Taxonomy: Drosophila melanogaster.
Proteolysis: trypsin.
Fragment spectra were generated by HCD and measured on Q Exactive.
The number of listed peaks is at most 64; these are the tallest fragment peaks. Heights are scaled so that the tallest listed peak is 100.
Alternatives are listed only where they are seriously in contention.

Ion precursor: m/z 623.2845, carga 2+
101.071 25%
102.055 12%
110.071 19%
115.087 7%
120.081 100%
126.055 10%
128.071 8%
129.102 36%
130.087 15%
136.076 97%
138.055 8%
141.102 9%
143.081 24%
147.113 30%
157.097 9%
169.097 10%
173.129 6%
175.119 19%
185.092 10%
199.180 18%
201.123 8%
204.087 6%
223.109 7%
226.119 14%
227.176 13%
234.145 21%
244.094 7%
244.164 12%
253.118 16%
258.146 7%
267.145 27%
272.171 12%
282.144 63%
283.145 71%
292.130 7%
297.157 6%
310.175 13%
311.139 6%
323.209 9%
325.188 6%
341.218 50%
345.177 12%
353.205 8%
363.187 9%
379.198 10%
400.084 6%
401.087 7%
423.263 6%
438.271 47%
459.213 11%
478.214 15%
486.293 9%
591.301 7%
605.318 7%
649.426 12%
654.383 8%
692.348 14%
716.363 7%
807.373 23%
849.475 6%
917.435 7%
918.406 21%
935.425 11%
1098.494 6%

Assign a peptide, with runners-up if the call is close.
FYQDTLDESK
Estimated probability: 0.99

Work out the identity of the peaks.
y1 147.113, y2 234.145, y3 363.187, y4 478.214, y5 591.301, y6 692.348, y7 807.373, y8 935.425, y9 1098.494, b2 311.139, y1-H2O 129.102, y1-NH3 130.087, y3-H2O 345.177, y8-NH3 918.406, y8-H2O²⁺ 459.213, a2 283.145, internal QD 244.094, internal YQ 292.130, imm. Q 101.071, imm. E 102.055, imm. F 120.081, imm. Y 136.076

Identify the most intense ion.
m/z 120.081 corresponds to imm. F, i.e. the immonium ion of phenylalanine.